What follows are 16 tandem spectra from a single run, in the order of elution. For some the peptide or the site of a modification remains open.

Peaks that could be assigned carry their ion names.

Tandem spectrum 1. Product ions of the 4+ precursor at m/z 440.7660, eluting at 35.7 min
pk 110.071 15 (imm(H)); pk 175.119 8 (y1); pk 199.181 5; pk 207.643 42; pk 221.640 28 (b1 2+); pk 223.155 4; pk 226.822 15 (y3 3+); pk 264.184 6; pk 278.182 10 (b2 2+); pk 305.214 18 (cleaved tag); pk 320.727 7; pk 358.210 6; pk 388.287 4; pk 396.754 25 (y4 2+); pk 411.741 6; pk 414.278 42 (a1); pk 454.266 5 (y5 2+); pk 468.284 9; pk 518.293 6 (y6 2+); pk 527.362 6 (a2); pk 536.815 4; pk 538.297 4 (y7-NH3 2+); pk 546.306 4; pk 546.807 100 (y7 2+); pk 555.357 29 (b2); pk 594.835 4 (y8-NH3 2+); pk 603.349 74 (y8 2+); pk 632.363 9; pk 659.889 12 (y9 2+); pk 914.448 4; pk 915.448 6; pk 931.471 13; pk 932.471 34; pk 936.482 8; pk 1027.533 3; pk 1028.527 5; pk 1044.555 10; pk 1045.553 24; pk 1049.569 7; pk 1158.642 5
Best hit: (tmtpro)-HIIGQDNAK(tmtpro)R, probability 0.99
Calculated mass: 1759.0350 Da; Cleavages seen: 8 of 9

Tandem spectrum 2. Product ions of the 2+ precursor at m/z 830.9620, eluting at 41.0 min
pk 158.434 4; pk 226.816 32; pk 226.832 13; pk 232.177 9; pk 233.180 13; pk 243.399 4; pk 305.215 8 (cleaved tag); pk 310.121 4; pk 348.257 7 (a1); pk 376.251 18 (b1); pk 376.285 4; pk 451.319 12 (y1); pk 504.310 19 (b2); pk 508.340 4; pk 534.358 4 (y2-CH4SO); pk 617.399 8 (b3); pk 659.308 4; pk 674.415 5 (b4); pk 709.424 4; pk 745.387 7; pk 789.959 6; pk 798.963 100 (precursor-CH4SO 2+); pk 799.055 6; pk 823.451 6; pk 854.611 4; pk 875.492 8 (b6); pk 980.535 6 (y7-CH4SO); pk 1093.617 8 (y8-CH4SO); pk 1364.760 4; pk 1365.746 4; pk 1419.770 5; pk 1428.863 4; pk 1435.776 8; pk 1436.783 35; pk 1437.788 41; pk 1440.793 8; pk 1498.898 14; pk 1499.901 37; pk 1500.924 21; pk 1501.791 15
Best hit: (tmtpro)-AQLGSNSTM(ox)K(tmtpro), probability 0.90
Calculated mass: 1659.9111 Da; Cleavages seen: 6 of 9

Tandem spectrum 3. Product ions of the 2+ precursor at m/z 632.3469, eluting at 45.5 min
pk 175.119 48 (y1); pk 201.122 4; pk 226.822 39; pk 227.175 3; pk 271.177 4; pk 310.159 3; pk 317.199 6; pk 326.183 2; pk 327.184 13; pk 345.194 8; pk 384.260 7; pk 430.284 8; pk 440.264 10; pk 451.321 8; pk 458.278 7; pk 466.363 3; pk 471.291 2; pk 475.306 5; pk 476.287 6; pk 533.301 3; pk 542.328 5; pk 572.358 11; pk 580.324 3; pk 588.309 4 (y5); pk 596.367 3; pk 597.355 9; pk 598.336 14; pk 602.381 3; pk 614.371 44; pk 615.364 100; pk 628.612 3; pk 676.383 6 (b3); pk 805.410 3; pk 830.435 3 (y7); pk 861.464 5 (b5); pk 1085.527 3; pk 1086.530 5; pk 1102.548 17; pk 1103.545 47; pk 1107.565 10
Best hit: (tmtpro)-ELENAVER, probability 0.90
Calculated mass: 1262.6791 Da; Cleavages seen: 4 of 7

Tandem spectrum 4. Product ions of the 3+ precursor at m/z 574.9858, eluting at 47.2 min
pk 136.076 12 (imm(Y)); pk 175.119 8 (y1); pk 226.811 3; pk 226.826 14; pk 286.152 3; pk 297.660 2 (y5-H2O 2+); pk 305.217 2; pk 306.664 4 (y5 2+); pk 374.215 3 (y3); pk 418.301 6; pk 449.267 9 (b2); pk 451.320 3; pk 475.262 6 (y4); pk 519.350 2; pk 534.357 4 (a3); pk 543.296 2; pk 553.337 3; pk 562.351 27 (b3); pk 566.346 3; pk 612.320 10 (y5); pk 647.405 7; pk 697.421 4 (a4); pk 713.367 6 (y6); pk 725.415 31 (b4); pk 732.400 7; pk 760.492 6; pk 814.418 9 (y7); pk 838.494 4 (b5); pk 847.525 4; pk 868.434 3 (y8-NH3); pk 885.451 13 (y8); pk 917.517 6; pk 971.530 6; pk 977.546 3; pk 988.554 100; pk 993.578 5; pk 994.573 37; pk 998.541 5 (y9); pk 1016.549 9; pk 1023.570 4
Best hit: (tmtpro)-GSLYIATTHTQAR, probability 0.99
Calculated mass: 1721.9385 Da; Cleavages seen: 10 of 12

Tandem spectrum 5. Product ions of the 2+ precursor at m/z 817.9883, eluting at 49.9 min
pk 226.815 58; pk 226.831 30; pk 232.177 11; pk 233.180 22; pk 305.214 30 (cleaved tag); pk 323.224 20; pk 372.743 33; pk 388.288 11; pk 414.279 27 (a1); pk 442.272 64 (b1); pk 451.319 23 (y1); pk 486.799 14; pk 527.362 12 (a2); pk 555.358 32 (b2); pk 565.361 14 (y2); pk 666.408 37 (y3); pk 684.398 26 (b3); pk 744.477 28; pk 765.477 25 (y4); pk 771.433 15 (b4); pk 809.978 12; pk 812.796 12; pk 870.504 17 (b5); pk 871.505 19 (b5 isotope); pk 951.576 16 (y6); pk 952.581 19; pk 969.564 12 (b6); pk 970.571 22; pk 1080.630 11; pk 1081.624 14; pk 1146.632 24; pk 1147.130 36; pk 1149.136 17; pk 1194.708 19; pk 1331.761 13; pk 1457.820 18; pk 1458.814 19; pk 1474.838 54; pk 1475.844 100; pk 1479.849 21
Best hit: (tmtpro)-HLESVVTNK(tmtpro), probability 0.99
Calculated mass: 1633.9649 Da; Cleavages seen: 8 of 8

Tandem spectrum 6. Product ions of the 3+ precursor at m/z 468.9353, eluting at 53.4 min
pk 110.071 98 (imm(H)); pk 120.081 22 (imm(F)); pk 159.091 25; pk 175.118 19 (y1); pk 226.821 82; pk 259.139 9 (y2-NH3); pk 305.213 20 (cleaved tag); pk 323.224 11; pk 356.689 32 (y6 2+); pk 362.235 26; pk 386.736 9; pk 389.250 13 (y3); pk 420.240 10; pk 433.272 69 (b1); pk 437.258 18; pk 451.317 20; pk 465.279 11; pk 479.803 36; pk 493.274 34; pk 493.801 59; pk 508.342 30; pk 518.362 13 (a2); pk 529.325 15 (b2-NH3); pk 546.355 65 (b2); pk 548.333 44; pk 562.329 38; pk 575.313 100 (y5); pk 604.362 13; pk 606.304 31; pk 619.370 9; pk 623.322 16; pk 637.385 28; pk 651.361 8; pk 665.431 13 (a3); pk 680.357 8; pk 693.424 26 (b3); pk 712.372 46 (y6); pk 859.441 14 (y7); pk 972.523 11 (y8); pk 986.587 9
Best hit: (tmtpro)-QLFHGELTR, probability 0.99
Calculated mass: 1403.7846 Da; Cleavages seen: 6 of 8

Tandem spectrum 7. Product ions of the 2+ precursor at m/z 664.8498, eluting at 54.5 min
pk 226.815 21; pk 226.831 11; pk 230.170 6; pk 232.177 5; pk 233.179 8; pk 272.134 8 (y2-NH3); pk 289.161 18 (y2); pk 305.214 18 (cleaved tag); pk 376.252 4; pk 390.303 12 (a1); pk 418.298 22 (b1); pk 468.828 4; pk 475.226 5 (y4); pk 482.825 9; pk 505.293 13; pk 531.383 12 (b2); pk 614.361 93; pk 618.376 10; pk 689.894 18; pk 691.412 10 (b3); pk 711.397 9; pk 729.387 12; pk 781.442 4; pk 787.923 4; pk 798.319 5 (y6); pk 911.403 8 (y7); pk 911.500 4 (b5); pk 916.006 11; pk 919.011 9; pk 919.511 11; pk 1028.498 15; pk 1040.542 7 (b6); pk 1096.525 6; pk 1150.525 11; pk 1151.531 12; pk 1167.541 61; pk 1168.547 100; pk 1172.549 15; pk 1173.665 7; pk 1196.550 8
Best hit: (tmtpro)-LIC(cam)YGENR, probability 0.99
Calculated mass: 1327.6879 Da; Cleavages seen: 6 of 7

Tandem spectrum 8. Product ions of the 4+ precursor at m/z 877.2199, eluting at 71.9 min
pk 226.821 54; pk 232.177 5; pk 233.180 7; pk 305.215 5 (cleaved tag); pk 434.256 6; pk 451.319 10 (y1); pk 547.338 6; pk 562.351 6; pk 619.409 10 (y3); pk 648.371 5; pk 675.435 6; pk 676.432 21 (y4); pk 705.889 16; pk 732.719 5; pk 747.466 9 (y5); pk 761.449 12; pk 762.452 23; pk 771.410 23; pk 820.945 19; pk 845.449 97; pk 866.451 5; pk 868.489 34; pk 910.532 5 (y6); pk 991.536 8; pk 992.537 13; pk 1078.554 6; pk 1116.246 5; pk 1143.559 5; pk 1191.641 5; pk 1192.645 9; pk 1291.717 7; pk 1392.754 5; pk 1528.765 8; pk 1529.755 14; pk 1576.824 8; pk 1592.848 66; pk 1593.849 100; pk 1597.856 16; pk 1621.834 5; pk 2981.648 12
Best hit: (tmtpro)-M(ox)DNGEGLPQYIK(tmtpro)DHPIYYAGPAK(tmtpro), probability 0.90
Calculated mass: 3504.8533 Da; Cleavages seen: 5 of 22
Apparently also in the isolation window: (tmtpro)-GTVLNSDISSVISR (2+, m/z 876.49): b3 562.351, y6 648.371, b4 675.435, y7 761.449, b7 991.536

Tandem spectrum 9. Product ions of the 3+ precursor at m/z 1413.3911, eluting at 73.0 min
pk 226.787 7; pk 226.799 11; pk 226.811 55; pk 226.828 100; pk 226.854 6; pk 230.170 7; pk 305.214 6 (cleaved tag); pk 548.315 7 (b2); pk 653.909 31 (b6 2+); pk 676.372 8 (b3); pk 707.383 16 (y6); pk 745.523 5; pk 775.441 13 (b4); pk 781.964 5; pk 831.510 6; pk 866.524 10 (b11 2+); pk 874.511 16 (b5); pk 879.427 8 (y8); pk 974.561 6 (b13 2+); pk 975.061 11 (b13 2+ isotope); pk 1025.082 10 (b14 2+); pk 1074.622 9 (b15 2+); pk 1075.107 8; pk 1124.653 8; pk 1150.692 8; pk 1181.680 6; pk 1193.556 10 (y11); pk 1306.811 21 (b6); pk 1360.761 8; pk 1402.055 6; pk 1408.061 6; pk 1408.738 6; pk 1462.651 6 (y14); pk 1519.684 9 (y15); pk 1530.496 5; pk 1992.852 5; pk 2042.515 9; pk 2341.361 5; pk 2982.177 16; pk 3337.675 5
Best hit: (tmtpro)-GWQVVK(tmtpro)PGTVATDTVVNTGAEGGPDAENGDTGQFVR, probability 0.90
Calculated mass: 4237.1537 Da; Cleavages seen: 14 of 35

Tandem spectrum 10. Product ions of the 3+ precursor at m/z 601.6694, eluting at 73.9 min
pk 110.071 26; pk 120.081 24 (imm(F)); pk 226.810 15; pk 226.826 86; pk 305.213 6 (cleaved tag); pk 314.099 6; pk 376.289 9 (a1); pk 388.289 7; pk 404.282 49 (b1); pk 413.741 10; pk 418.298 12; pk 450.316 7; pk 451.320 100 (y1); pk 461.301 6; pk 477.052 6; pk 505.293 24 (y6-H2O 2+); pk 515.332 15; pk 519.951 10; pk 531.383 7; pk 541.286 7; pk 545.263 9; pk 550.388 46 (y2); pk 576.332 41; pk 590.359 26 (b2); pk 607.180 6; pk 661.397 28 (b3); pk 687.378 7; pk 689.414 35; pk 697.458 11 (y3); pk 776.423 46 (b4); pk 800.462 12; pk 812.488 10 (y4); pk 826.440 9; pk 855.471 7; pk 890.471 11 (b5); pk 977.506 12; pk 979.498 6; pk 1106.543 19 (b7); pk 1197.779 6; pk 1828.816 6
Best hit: (tmtpro)-VWADNTDFVK(tmtpro), probability 0.99
Calculated mass: 1801.9860 Da; Cleavages seen: 9 of 9

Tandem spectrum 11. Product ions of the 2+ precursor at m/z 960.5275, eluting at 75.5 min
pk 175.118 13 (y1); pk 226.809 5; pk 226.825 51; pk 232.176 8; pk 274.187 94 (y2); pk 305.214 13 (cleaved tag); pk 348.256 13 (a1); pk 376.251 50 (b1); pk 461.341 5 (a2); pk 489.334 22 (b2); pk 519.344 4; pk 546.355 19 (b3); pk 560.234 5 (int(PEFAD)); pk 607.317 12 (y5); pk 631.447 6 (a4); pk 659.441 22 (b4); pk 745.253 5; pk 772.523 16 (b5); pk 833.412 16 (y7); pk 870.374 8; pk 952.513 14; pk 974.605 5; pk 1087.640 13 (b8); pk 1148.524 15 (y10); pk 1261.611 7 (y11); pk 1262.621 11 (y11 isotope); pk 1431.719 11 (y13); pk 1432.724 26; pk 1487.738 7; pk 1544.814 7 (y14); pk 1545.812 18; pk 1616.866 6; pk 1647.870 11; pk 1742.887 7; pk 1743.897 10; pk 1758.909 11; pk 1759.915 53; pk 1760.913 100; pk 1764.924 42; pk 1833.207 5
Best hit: (tmtpro)-AIGIISNNPEFADVR, probability 0.99
Calculated mass: 1919.0437 Da; Cleavages seen: 9 of 14

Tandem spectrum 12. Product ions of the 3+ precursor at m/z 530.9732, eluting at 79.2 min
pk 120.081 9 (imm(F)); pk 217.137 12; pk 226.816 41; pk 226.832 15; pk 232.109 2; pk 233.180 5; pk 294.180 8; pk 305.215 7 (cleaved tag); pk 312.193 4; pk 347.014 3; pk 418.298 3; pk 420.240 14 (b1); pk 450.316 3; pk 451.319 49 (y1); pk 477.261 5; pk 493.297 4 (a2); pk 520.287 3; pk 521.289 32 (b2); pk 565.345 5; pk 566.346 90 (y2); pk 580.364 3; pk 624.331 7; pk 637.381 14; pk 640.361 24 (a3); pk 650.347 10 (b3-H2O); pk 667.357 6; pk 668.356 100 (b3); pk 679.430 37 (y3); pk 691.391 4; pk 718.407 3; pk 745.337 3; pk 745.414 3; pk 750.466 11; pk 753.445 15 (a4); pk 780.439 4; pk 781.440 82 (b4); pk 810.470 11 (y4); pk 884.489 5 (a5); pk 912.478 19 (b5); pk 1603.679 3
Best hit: (tmtpro)-DTFLMIDK(tmtpro), probability 0.99
Calculated mass: 1589.8984 Da; Cleavages seen: 7 of 7

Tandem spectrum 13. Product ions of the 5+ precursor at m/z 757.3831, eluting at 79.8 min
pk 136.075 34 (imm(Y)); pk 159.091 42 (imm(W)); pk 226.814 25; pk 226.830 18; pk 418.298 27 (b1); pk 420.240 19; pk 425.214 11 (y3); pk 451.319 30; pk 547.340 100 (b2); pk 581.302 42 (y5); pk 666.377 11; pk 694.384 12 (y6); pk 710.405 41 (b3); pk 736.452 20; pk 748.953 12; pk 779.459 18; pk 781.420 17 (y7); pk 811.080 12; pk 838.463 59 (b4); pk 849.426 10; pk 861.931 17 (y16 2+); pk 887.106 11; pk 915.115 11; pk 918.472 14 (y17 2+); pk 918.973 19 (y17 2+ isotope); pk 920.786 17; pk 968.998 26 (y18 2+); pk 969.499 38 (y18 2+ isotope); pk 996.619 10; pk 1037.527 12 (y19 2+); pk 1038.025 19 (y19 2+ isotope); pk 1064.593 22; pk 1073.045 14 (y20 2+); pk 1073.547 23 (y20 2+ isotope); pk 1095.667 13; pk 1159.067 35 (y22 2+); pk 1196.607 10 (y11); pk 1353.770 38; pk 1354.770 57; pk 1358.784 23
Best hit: (tmtpro)-LEYQWTNNIGDAHTIGTRPDNGMLSLGVSYR, probability 0.99
Calculated mass: 3781.8807 Da; Cleavages seen: 15 of 30
Apparently also in the isolation window: (tmtpro)-DVFLGLDK(tmtpro) (2+, m/z 757.96): y1 451.319, b3 666.377, y4 736.452, b4 779.459, b7 1064.593, y7 1095.667

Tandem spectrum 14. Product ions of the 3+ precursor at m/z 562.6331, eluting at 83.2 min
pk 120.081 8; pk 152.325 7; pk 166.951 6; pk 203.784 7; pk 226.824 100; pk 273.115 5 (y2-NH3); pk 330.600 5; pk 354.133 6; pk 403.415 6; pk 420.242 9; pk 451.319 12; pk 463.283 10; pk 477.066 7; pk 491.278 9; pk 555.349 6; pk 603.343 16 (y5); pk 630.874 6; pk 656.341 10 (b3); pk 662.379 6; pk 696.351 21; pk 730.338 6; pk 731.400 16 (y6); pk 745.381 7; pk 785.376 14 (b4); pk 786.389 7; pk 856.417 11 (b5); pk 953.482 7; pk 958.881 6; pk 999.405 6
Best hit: (tmtpro)-MGYEAVQSLLDR, probability 0.90
Calculated mass: 1684.8779 Da; Cleavages seen: 5 of 11

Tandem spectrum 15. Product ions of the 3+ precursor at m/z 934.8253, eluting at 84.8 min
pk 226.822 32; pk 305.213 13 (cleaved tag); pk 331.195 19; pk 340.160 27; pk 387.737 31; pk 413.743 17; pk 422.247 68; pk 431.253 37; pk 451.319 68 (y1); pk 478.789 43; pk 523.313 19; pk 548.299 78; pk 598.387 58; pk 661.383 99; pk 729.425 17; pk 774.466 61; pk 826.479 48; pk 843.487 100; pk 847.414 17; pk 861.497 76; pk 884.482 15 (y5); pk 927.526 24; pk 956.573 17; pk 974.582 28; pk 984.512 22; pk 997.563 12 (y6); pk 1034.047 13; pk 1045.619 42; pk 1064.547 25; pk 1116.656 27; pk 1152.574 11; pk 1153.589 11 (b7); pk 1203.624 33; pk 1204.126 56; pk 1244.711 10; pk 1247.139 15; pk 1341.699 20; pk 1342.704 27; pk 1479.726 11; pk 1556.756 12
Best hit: (tmtpro)-VNEIETYMDGVHLIC(cam)TTAK(tmtpro), probability 0.40; alternatively (tmtpro)-VNEITEYMDGVHLIC(cam)TTAK(tmtpro), probability 0.20; alternatively something else, probability 0.40
These differ by one swap of neighbours.

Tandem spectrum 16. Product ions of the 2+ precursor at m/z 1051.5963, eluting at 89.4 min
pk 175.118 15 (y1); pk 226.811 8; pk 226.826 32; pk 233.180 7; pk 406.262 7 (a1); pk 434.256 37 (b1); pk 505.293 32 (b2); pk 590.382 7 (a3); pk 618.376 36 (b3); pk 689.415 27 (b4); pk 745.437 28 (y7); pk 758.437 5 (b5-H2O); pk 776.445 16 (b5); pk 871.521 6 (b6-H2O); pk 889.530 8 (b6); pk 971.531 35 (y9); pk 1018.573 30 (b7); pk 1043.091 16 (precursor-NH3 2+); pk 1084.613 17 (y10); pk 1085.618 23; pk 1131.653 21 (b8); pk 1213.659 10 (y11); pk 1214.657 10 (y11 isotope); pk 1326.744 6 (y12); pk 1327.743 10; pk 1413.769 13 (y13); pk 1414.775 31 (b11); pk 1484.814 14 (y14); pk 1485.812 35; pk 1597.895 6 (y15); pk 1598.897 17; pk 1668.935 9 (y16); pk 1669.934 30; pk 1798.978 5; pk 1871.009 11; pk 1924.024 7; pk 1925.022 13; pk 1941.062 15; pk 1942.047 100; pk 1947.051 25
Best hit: (tmtpro)-EALASLELPEGMGLIVR, probability 0.99
Calculated mass: 2101.1778 Da; Cleavages seen: 11 of 16

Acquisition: The protein sample was treated with trypsin for digestion. Data acquired on Orbitrap Fusion Lumos.